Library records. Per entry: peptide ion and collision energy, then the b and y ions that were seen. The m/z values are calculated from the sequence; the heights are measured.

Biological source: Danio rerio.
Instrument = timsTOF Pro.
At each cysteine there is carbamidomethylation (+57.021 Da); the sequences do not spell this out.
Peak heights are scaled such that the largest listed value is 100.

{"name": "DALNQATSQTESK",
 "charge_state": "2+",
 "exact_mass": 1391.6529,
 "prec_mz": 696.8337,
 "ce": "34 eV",
 "mz": [234.145, 300.155, 363.187, 414.198, 464.235, 542.257, 592.294, 613.294, 679.326, 714.342, 780.373, 851.411, 979.469, 1093.512, 1206.596],
 "rel_int": [99, 100, 40, 17, 56, 31, 12, 25, 65, 14, 60, 51, 27, 58, 13],
 "label": ["y2", "b3", "y3", "b4", "y4", "b5", "y5", "b6", "y6", "b7", "y7", "y8", "y9", "y10", "y11"]}

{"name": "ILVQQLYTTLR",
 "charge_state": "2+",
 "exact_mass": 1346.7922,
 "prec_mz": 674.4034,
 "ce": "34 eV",
 "mz": [227.175, 326.244, 389.251, 490.298, 582.361, 653.362, 695.445, 766.446, 858.508, 894.504, 959.556, 1022.563, 1121.631, 1234.715],
 "rel_int": [36, 27, 26, 57, 28, 100, 9, 52, 47, 47, 42, 54, 57, 10],
 "label": ["b2", "b3", "y3", "y4", "b5", "y5", "b6", "y6", "b7", "y7", "b8", "y8", "y9", "y10"]}

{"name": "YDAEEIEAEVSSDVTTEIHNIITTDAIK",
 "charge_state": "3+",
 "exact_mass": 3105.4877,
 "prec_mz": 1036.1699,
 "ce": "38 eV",
 "mz": [279.098, 350.135, 479.177, 547.309, 563.317, 608.220, 648.356, 684.380, 721.304, 761.440, 785.428, 834.962, 850.346, 892.475, 921.384, 935.991, 979.508, 988.567, 1029.042, 1050.426, 1093.563, 1129.082, 1149.495, 1193.603, 1236.527, 1250.145, 1314.666],
 "rel_int": [72, 10, 37, 10, 65, 100, 15, 55, 24, 10, 36, 74, 42, 55, 20, 10, 11, 10, 53, 45, 25, 13, 12, 12, 46, 48, 42],
 "label": ["b2", "b3", "b4", "y5", "y10^2+", "b5", "y6", "y12^2+", "b6", "y7", "y14^2+", "y15^2+", "b7", "y16^2+", "b8", "y17^2+", "y18^2+", "y9", "y19^2+", "b9", "y20^2+", "y21^2+", "b10", "y22^2+", "b11", "y23^2+", "y24^2+"]}

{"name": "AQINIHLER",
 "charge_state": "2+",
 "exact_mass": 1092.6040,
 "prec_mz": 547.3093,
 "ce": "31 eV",
 "mz": [304.162, 313.187, 417.246, 427.230, 540.314, 554.305, 667.389, 677.373, 781.432, 894.516],
 "rel_int": [35, 31, 24, 24, 40, 100, 39, 39, 42, 24],
 "label": ["y2", "b3", "y3", "b4", "b5", "y4", "y5", "b6", "y6", "y7"]}

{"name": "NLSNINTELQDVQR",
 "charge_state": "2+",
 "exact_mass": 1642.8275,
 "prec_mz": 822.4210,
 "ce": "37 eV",
 "mz": [228.134, 303.178, 315.166, 402.246, 429.209, 517.273, 542.293, 645.331, 656.336, 757.384, 758.416, 886.427, 887.458, 988.506, 999.511, 1102.549, 1215.633, 1329.676, 1416.708],
 "rel_int": [39, 31, 9, 25, 54, 100, 69, 72, 52, 36, 41, 10, 88, 24, 26, 34, 9, 19, 8],
 "label": ["b2", "y2", "b3", "y3", "b4", "y4", "b5", "y5", "b6", "b7", "y6", "b8", "y7", "y8", "b9", "y9", "y10", "y11", "y12"]}

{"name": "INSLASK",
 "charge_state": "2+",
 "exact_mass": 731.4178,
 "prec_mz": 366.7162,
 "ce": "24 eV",
 "mz": [234.145, 305.182, 315.166, 418.266, 505.298, 619.341],
 "rel_int": [49, 100, 59, 59, 23, 30],
 "label": ["y2", "y3", "b3", "y4", "y5", "y6"]}

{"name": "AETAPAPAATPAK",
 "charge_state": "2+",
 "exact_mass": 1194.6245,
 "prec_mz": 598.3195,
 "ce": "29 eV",
 "mz": [302.135, 315.203, 373.172, 487.287, 541.262, 655.377, 726.414, 823.467, 894.504, 995.552],
 "rel_int": [7, 32, 34, 9, 28, 27, 49, 100, 44, 17],
 "label": ["b3", "y3", "b4", "y5", "b6", "y7", "y8", "y9", "y10", "y11"]}

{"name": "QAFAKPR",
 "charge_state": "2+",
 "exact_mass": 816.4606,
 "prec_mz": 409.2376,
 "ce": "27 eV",
 "mz": [272.172, 347.171, 400.267, 471.304, 618.372, 643.356, 689.409],
 "rel_int": [43, 29, 68, 100, 78, 9, 9],
 "label": ["y2", "b3", "y3", "y4", "y5", "b6", "y6"]}

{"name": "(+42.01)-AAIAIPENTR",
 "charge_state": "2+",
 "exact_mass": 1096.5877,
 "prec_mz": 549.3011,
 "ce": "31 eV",
 "mz": [276.167, 298.176, 369.213, 390.210, 482.297, 519.252, 616.305, 729.389, 800.426, 913.510],
 "rel_int": [20, 100, 53, 33, 16, 9, 53, 34, 28, 30],
 "label": ["y2", "b3", "b4", "y3", "b5", "y4", "y5", "y6", "y7", "y8"]}

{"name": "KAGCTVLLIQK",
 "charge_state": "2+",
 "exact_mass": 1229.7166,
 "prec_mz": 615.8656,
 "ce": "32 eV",
 "mz": [257.161, 275.171, 388.255, 417.191, 501.340, 518.239, 614.424, 617.308, 713.492, 730.392, 814.540, 843.476, 956.560, 1031.592, 1102.629],
 "rel_int": [15, 71, 89, 15, 71, 30, 45, 100, 34, 12, 26, 89, 71, 82, 33],
 "label": ["b3", "y2", "y3", "b4", "y4", "b5", "y5", "b6", "y6", "b7", "y7", "b8", "b9", "y9", "y10"]}

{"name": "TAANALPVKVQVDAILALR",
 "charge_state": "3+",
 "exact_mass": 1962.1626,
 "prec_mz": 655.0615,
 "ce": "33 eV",
 "mz": [244.129, 288.203, 358.172, 359.240, 386.240, 429.209, 472.324, 483.293, 499.803, 542.293, 547.322, 585.408, 613.385, 639.346, 656.445, 662.919, 689.888, 711.446, 738.414, 767.988, 771.472, 803.506, 838.491, 860.528, 866.509, 870.541, 896.046, 931.565, 965.578, 998.599, 1093.636, 1097.668, 1225.763, 1324.831, 1421.884],
 "rel_int": [26, 20, 58, 45, 37, 100, 54, 49, 72, 8, 34, 42, 77, 16, 99, 53, 18, 18, 15, 88, 23, 41, 23, 30, 25, 85, 100, 15, 57, 52, 20, 36, 9, 15, 34],
 "label": ["b3", "y2", "b4", "y3", "y7^2+", "b5", "y4", "b10^2+", "y9^2+", "b6", "b11^2+", "y5", "y11^2+", "b7", "y6", "y12^2+", "b14^2+", "y13^2+", "b8", "y14^2+", "y7", "y15^2+", "b17^2+", "y16^2+", "b9", "y8", "y17^2+", "y18^2+", "b10", "y9", "b11", "y10", "y11", "y12", "y13"]}

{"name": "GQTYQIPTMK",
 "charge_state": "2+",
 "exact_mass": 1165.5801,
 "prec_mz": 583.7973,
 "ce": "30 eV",
 "mz": [278.153, 287.135, 379.201, 476.254, 589.338, 717.396, 880.460, 981.507],
 "rel_int": [59, 43, 57, 94, 100, 37, 51, 25],
 "label": ["y2", "b3", "y3", "y4", "y5", "y6", "y7", "y8"]}

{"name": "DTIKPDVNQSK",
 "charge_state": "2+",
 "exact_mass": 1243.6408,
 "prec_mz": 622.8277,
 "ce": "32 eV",
 "mz": [217.082, 362.203, 458.261, 476.246, 575.315, 670.341, 690.342, 769.409, 787.394, 883.452, 915.489, 1011.511, 1028.573, 1098.543],
 "rel_int": [29, 65, 11, 49, 11, 15, 25, 52, 100, 14, 60, 35, 49, 45],
 "label": ["b2", "y3", "b4", "y4", "y5", "b6", "y6", "b7", "y7", "b8", "y8", "b9", "y9", "b10"]}